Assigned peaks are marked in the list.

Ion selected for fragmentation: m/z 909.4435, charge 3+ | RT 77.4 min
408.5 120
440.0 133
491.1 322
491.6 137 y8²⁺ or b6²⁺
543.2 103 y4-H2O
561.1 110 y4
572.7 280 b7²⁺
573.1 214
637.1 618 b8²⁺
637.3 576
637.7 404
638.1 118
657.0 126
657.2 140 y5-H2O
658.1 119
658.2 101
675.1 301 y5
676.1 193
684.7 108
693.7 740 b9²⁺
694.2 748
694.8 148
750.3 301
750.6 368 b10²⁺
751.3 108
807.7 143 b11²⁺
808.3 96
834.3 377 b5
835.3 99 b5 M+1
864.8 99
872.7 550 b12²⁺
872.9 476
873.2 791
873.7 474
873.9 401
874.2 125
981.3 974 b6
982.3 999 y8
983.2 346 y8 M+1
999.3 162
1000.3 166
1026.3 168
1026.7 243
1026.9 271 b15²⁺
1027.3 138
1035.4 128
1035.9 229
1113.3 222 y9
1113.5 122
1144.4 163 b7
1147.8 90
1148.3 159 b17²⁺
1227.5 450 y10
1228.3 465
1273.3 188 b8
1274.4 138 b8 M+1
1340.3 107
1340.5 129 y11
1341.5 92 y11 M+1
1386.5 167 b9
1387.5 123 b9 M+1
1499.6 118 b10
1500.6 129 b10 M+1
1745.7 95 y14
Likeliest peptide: (tmtpro)-DQQSAFYEILNMPN(-nh3)LNEEQR
Match probability: 0.45
Could also be: (tmtpro)-DQQSAFYEILNMPNLN(-nh3)EEQR, 0.25; anything else, 0.30
Precursor neutral mass: 2725.309 Da

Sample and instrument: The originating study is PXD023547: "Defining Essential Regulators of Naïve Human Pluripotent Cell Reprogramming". This sample is of Homo sapiens origin. Experimental condition: material: pluripotent stem cell chromatin; extract: anti-PCGF3+5 chromatin immunoprecipitation (RIME). Proteolytic enzyme: trypsin. Acquisition details: instrument Orbitrap Fusion Lumos, fragmentation CID. Fragments were measured at unit resolution, so match them within 0.5 m/z.